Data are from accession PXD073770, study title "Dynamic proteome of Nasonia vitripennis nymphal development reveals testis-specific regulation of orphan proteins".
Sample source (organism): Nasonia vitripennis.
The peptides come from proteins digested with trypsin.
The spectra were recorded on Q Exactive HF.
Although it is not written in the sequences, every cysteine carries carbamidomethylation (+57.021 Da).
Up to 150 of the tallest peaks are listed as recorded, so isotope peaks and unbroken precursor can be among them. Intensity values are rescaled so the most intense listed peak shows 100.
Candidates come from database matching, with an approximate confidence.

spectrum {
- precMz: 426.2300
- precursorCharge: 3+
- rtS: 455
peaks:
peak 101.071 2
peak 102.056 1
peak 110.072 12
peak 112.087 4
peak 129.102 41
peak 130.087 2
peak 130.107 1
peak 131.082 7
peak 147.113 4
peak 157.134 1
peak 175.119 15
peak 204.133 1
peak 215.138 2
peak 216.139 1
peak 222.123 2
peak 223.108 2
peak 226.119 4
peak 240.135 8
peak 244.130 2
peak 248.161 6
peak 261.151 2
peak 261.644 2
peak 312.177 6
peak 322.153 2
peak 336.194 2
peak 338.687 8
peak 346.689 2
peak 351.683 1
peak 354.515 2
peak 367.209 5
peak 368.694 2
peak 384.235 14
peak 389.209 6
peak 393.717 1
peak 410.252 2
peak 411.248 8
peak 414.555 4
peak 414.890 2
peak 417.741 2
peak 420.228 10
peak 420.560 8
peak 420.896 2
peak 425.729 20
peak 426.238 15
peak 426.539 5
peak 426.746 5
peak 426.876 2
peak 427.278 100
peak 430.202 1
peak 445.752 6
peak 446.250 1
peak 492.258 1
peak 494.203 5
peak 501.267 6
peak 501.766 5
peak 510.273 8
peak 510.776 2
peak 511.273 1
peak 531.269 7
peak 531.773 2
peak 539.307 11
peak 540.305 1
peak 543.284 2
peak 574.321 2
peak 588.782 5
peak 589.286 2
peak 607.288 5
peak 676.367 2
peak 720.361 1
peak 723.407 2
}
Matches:
- EKELTHQVHR [0.99]
Molecular formula: C54H89N19O17; Calculated monoisotopic mass: 1275.6684 Da; Error: -0.2 ppm; Matched intensity: 32%; Cleavages seen: 9 of 9
Fragment annotation:
| m/z | ion |
|---|---|
| 101.071 | imm Q |
| 102.056 | a1 |
| 110.072 | imm H |
| 112.087 | imm R-NH3 |
| 175.119 | y1 |
| 215.138 | internal LT |
| 240.135 | b2-H2O |
| 261.644 | y4-NH3(2+) |
| 312.177 | y2 |
| 338.687 | y5(2+) |
| 389.209 | y6(2+) |
| 411.248 | y3 |
| 420.228 | precursor-H2O(3+) |
| 420.560 | precursor-H2O(3+) iso1 |
| 420.896 | precursor-H2O(3+) iso2 |
| 445.752 | y7(2+) |
| 446.250 | y7(2+) iso1 |
| 501.267 | y8-H2O(2+) |
| 501.766 | y8-H2O(2+) iso1 |
| 510.273 | y8(2+) |
| 510.776 | y8(2+) iso1 |
| 511.273 | y8(2+) iso2 |
| 539.307 | y4 |
| 540.305 | y4 iso1 |
| 574.321 | y9(2+) |
| 676.367 | y5 |
| 720.361 | b6-H2O |